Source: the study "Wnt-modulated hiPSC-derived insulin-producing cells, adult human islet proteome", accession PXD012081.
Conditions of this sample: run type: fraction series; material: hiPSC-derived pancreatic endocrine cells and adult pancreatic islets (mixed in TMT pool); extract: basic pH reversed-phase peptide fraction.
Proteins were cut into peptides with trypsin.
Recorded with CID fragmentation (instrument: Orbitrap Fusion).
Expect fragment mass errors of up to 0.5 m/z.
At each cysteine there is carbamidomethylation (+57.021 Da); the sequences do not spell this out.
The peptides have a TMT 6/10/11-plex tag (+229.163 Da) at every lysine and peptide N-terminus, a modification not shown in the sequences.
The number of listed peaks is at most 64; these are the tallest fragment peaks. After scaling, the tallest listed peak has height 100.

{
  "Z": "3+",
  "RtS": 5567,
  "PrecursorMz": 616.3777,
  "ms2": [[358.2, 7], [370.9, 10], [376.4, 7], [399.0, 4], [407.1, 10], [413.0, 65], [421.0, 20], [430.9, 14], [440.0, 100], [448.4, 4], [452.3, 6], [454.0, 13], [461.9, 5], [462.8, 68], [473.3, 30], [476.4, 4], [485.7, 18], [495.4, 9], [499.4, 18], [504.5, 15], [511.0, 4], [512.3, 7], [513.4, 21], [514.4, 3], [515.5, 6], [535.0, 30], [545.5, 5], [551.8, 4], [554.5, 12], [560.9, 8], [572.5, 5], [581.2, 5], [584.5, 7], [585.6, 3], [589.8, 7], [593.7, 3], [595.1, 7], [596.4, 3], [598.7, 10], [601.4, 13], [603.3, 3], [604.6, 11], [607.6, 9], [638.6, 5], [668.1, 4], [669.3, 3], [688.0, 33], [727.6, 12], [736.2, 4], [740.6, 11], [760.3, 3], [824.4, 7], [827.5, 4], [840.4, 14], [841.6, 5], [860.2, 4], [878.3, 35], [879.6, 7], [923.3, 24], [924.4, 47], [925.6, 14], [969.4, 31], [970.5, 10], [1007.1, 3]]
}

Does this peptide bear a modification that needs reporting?
No reportable modification.

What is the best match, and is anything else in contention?
SVASIHVPSPAVPK
Estimated probability: 0.99
Competing matches: none in contention

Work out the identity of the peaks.
358.2 y1-H2O, 370.9 y5++, 376.4 y1, 413.0 b6++, 462.8 y7++, 473.3 y2, 512.3 y8++, 554.5 b9++, 688.0 b12++, 727.6 b13-H2O++, 740.6 y5, 824.4 b6, 827.5 y6, 923.3 b7, 924.4 y7, 925.6 y7 iso1

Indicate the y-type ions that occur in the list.
y1, y2, y5, y6, y7 and y8.

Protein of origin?
Leucine-rich repeat and calponin homology domain-containing protein 1 (LRCH1, Q9Y2L9), residues 623 to 636; it is shared, with other genes numbering 1.

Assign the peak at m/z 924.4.
That peak, m/z 924.4, is y7: the last 7 residues (PSPAVPK), charge 1+.